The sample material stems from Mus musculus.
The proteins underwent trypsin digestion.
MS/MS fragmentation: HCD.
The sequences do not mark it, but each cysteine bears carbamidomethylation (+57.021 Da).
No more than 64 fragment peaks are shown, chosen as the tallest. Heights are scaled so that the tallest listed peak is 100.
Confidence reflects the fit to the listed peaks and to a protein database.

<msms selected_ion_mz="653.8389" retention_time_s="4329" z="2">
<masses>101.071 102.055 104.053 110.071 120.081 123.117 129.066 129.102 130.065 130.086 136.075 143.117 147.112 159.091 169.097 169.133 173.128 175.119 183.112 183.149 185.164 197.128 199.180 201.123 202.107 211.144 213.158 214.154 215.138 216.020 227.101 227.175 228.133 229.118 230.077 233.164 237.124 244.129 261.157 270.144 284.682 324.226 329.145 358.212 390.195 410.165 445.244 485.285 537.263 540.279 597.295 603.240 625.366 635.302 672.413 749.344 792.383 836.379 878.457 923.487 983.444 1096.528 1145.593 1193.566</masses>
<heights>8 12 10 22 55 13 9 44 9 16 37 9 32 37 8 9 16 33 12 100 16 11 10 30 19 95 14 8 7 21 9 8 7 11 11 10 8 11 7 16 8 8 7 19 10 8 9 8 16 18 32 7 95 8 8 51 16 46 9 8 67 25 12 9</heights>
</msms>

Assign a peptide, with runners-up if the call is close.
IPLFSPDFNEK
Confidence: 98%

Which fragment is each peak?
102.06: imm E, 120.08: imm F, 129.10: y1-H2O, 130.09: y1-NH3, 147.11: y1, 183.15: a2, 211.14: b2, 233.16: LF-CO internal, 261.16: LF internal, 324.23: b3, 358.21: PLF internal, 390.20: y3, 445.24: PLFS internal, 537.26: y4, 597.30: y10 2+, 603.24: PDFNE internal, 749.34: y6, 836.38: y7, 983.44: y8, 1096.53: y9

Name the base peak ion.
The ion observed at m/z 183.149 is a2. It represents the first 2 residues (IP), charge 1+, minus CO.

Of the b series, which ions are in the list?
b2 and b3.